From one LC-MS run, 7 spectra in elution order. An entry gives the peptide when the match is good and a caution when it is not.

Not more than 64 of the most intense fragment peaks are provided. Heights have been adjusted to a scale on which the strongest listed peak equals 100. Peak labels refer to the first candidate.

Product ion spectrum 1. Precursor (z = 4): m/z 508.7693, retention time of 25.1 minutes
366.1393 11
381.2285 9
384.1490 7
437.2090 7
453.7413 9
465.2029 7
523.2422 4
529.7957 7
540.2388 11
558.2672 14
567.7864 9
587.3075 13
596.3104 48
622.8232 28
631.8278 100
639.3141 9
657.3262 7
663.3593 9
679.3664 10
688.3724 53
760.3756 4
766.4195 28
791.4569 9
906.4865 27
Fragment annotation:
381.2285,y3
384.1490,b4-H2O
453.7413,y8++
529.7957,y10-H2O++
540.2388,b6-H2O
587.3075,y11-H2O++
596.3104,y11++
622.8232,y12-H2O++
631.8278,y12++
639.3141,b7-H2O
657.3262,b7
663.3593,y6
679.3664,y13-H2O++
688.3724,y13++
766.4195,y15++
791.4569,y7
906.4865,y8
Best hit: EGQSVGVIADGIDKN[-17.0265]GKPHK
Confidence: 35%
Next best: none of these (prob. 65%)

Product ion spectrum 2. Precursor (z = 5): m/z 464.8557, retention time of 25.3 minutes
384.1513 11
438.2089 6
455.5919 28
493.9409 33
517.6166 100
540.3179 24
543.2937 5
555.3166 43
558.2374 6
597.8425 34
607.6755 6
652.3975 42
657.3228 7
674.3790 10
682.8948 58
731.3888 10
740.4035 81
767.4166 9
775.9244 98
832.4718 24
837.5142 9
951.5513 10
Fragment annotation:
384.1513,b4-H2O
455.5919,y12+++
493.9409,y13+++
517.6166,y14+++
540.3179,y9++
555.3166,y15+++
597.8425,y10++
652.3975,y5
657.3228,b7
674.3790,y12-NH3++
682.8948,y12++
731.3888,y13-H2O++
740.4035,y13++
767.4166,y14-NH3++
775.9244,y14++
832.4718,y15++
837.5142,y7
951.5513,y8
Best hit: EGQSVGVIADGIDKNGKPH[+15.9949]KVR
Confidence: 25%
Next best: EGQSVGVIADGIDKNGKP[+15.9949]HKVR (prob. 15%); none of these (prob. 60%)
Too few site-determining ions to place the modification firmly.

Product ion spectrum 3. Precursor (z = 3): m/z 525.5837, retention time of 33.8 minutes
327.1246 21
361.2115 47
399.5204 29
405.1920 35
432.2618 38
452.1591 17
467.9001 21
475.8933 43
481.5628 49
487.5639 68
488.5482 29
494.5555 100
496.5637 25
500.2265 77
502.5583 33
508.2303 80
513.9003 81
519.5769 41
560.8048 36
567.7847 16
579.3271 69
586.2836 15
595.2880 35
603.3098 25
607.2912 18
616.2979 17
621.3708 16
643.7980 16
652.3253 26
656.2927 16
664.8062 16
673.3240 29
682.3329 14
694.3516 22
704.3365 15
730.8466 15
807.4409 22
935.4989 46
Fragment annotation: nothing assigned
Best hit: not identified

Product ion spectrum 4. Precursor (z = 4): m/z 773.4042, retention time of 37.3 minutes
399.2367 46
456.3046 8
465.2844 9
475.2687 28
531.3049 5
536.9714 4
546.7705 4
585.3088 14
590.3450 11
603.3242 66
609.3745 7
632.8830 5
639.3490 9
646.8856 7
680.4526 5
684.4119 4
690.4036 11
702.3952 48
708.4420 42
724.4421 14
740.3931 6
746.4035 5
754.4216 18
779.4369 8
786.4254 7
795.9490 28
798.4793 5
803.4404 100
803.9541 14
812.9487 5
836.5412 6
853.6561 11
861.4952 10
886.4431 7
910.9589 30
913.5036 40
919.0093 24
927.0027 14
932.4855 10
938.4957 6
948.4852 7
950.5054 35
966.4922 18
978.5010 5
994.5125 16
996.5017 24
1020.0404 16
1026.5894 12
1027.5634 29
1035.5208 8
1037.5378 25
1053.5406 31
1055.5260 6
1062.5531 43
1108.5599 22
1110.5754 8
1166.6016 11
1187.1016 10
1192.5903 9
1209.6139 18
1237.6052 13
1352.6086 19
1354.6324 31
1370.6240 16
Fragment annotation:
399.2367,b3
536.9714,b14+++
590.3450,b10++
609.3745,b5
646.8856,b11++
680.4526,a6
690.4036,b12++
708.4420,b6
795.9490,b14-H2O++
836.5412,b7
861.4952,b15++
919.0093,b16++
948.4852,y8-NH3
1020.0404,b18++
1035.5208,y9-NH3
1352.6086,y12-NH3
Best hit: RIEPLVKVDEISQTIDSDSFTVQN[+0.9840]SIR
Confidence: 65%
Next best: RIEPLVKVDEISQTIDSDSFTVQ[+0.9840]NSIR (prob. 20%); none of these (prob. 15%)
Species: Arabidopsis thaliana

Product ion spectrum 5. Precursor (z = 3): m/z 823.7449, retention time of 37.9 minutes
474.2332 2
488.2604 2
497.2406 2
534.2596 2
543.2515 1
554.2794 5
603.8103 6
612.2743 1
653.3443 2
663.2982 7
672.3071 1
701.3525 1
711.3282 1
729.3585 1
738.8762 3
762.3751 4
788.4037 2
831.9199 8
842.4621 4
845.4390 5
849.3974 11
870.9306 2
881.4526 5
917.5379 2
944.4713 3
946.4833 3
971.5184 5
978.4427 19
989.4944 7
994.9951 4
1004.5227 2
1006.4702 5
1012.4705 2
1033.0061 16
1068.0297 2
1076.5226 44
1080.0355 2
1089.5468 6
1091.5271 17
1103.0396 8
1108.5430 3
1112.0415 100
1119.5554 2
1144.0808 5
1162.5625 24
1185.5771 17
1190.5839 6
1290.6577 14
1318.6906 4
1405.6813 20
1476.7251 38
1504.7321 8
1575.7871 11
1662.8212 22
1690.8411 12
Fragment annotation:
474.2332,b5-H2O
534.2596,y4
663.2982,y5
738.8762,y13++
762.3751,y6
788.4037,y14++
831.9199,y15++
845.4390,b17-H2O++
849.3974,y7
881.4526,y16++
978.4427,y8
989.4944,y18++
1033.0061,b20++
1076.5226,y20++
1091.5271,y9
1103.0396,y21-H2O++
1112.0415,y21++
1162.5625,y10
1185.5771,y22++
1290.6577,y11
1405.6813,y12
1476.7251,y13
1575.7871,y14
1662.8212,y15
1690.8411,b17-NH3
Best hit: VFASSS[+27.9949]TVSVADKAIESVEETER
Confidence: 65%
Next best: VFASSST[+27.9949]VSVADKAIESVEETER (prob. 25%)
Too few site-determining ions to place the modification firmly.

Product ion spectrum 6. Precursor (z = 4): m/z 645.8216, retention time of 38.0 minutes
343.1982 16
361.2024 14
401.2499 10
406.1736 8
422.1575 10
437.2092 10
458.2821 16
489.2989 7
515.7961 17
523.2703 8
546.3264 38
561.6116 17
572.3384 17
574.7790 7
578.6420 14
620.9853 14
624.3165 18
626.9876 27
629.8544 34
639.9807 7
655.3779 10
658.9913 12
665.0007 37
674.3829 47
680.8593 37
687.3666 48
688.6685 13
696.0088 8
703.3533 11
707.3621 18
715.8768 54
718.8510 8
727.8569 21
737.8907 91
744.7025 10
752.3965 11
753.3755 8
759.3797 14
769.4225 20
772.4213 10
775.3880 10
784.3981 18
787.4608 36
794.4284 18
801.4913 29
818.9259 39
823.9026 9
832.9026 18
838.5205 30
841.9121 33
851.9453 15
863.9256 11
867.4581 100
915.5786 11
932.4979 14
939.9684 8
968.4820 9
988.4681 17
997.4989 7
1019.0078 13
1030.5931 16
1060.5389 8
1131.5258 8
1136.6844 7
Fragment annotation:
361.2024,y2
458.2821,y7++
489.2989,y3
515.7961,y8++
572.3384,y9++
629.8544,y10++
674.3829,y5
687.3666,y11++
703.3533,y19+++
737.8907,y12++
787.4608,y6
794.4284,y13++
863.9256,y14++
1019.0078,y18++
1030.5931,y8
Best hit: ELETAGGPVDLTDDLDKLQGKWR and an aluminium ion in place of three protons (+23.958 Da), position not fixed by the fragments
Confidence: 90%

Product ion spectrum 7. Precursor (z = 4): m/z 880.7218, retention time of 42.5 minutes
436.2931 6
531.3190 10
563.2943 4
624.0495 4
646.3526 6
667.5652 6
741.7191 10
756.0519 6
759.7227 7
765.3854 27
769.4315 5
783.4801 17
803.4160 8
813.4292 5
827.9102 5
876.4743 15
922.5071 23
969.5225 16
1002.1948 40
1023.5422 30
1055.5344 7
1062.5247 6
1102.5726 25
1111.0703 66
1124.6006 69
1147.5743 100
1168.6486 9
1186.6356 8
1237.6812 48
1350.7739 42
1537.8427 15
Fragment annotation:
436.2931,int(PPLK)
531.3190,y4
646.3526,y5
876.4743,y14++
922.5071,y7
969.5225,y25+++
1023.5422,y8
1062.5247,y18++
1102.5726,y29+++
1111.0703,y19++
1124.6006,y9
1168.6486,b11-H2O
1186.6356,b11
1237.6812,y10
1350.7739,y11
Best hit: TISSQPPLKFSLPADN[+0.9840]AQSWLLTTYLDKDIR
Confidence: 55%
Next best: TISSQPPLKFSLPADNAQSWLLTTYLDKDIR as its M+1 isotope (prob. 25%); none of these (prob. 20%)
The extra dalton could be deamidation or an isotope peak.

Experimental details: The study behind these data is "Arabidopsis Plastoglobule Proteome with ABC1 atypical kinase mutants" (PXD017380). Sample from Arabidopsis thaliana. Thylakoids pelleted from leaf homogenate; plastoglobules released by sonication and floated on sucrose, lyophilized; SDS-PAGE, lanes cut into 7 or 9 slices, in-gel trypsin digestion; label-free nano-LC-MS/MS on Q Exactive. Experimental condition: strain: Col-0; time: 2.5 weeks growth; medium: soil, 16 hour photoperiod. Peptides were generated by digestion with trypsin. Data acquired on Q Exactive.